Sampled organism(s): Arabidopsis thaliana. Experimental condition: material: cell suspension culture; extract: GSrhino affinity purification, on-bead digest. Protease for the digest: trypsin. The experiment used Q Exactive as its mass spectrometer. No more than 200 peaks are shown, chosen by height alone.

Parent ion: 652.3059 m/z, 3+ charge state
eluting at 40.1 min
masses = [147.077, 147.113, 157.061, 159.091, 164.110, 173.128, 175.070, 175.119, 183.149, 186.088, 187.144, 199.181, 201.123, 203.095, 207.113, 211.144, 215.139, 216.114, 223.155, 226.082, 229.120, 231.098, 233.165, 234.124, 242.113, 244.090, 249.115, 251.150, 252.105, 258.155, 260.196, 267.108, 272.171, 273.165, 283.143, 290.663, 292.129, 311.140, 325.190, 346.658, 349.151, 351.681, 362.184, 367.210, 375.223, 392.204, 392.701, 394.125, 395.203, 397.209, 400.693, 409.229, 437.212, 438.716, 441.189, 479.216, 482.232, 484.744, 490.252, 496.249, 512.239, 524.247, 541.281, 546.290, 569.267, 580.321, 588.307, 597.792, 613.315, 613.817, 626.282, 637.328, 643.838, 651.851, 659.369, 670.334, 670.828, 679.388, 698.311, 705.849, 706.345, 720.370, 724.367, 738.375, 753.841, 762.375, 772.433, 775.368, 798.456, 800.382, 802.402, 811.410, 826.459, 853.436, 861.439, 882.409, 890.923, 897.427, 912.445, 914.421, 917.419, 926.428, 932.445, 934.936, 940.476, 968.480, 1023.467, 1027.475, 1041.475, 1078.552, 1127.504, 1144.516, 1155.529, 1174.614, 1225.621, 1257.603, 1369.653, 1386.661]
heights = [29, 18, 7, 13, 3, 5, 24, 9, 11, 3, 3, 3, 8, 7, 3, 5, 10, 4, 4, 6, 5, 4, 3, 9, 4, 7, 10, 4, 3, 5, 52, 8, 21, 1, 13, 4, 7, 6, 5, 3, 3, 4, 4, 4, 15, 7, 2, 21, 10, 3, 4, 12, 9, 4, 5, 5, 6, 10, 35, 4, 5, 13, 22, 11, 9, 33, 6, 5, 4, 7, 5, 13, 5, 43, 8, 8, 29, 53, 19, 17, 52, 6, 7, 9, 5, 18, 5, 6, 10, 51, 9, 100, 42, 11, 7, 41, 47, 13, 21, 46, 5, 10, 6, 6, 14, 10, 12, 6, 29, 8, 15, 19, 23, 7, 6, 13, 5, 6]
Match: SSSGLHELTENFYDDIK
Certainty: 0.99
Competing matches: none
Precursor mass error: +0.1 ppm | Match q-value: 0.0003
Assignments: 260.196 = y2, 800.382 = y6, 890.923 = y15^2, 914.421 = y7, 882.409 = y15-NH3^2, 490.252 = y4, 147.077 = a2, 1041.475 = b10, 175.070 = b2, 1155.529 = b11, 394.125 = int. YDD, 912.445 = b9, 698.311 = b7, 1144.516 = y9, 147.113 = y1, 375.223 = y3, 1257.603 = y10, 283.143 = int. FY-CO, 1023.467 = b10-H2O, 215.139 = int. LT, 395.203 = int. SGLH, 437.212 = int. GLHE, 569.267 = b6, 201.123 = int. DI-CO, 267.108 = int. HE, 244.090 = b3-H2O, 157.061 = b2-H2O, 311.140 = int. FY, 229.120 = int. DI, 512.239 = b10-H2O^2, 753.841 = y12-NH3^2, 251.150 = int. LH, 231.098 = int. TE, 400.693 = y6^2, 223.155 = int. LH-CO, 187.144 = int. LT-CO